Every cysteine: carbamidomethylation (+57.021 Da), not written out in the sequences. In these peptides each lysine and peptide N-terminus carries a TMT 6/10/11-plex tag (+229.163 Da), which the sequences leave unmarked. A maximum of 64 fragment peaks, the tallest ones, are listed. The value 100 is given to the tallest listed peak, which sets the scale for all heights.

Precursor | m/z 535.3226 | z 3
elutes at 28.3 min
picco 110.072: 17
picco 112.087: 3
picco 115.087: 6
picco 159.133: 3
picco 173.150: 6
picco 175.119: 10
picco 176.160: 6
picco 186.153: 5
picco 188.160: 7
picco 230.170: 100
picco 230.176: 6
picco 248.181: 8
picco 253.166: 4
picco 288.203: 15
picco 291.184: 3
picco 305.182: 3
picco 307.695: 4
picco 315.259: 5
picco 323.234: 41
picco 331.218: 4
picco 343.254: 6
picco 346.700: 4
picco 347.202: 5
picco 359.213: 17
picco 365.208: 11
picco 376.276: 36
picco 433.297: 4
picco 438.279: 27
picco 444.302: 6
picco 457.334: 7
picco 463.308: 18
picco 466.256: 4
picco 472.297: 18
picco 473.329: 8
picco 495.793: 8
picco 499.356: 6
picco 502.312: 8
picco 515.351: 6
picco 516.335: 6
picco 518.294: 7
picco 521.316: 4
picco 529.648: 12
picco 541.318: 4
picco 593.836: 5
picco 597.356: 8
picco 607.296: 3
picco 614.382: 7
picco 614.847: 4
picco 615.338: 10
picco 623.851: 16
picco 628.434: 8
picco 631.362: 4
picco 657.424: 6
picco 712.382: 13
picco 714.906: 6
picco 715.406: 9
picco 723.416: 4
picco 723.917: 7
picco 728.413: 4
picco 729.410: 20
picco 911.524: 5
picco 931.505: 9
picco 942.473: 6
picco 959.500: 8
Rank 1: LRDDTELRK
Probability correct: 0.99
Could also be: none close
Modified residues: only the fixed ones
Calculated mass: 1602.9459 Da
Precursor mass error: +0.0 ppm
Intensity explained: 54%
Bonds covered: 6 of 8
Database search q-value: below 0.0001
Organism: Homo sapiens
Measured neutral mass: 1602.946 Da
Annotation: 376.276: y1 +K | 323.234: y3^2+ +LR | 438.279: y5^2+ +TE | 495.793: y6^2+ +D | 631.362: y8^2+ +RD | 343.254: b1 +L | 499.356: b2 +R | 614.382: b3 +D | 307.695: b3^2+ | 729.410: b4 +D | 365.208: b4^2+ | 959.500: b6 +TE | 614.847: b8^2+ +LR | 515.351: y2-NH3 | 628.434: y3-NH3 | 597.356: b3-NH3 | 712.382: b4-NH3 | 942.473: b6-NH3 | 315.259: a1 | 931.505: a6 | 529.648: precursor-NH3^3+ | 112.087: imm R-NH3 | 230.170: intact tag

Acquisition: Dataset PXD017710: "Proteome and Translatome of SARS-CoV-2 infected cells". This sample is of Homo sapiens origin. Protease for the digest: trypsin. Acquired on Q Exactive HF with HCD.